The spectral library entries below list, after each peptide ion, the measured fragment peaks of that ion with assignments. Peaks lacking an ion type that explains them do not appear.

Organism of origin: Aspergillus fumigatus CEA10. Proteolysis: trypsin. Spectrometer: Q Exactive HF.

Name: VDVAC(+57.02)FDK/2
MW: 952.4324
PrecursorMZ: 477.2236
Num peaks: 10
120.081 97 imm. F
129.103 100 y1-18
130.087 67 y1-17
133.044 62 imm. C(cam)
147.113 92 y1
187.107 78 a2
215.101 65 b2
262.141 54 y2
409.210 63 y3
640.276 77 y5
Conf.: 98%

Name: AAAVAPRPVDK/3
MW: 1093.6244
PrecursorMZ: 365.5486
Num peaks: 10
129.102 100 y1-18
130.087 65 y1-17
143.082 62 b2
147.113 74 y1
242.150 19 internal AAV
262.142 20 y2
458.263 12 y4
565.308 25 internal PRPVD
711.415 78 y6
782.452 68 y7
Conf.: 99%

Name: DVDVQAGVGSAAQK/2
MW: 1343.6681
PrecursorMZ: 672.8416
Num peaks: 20
129.103 7 y1-18
187.108 100 a2
200.104 7 internal QA
215.103 57 b2
257.159 9 y2-18
258.145 14 y2-17
271.142 6 internal AAQ
275.170 10 y2
330.130 62 b3
343.161 9 internal DVQ
346.209 15 y3
417.248 7 y4
429.200 8 b4
561.300 21 y6
660.364 8 y7
717.386 26 y8
788.426 23 y9
899.461 16 y10-17
916.491 6 y10
1130.585 6 y12
Conf.: 99%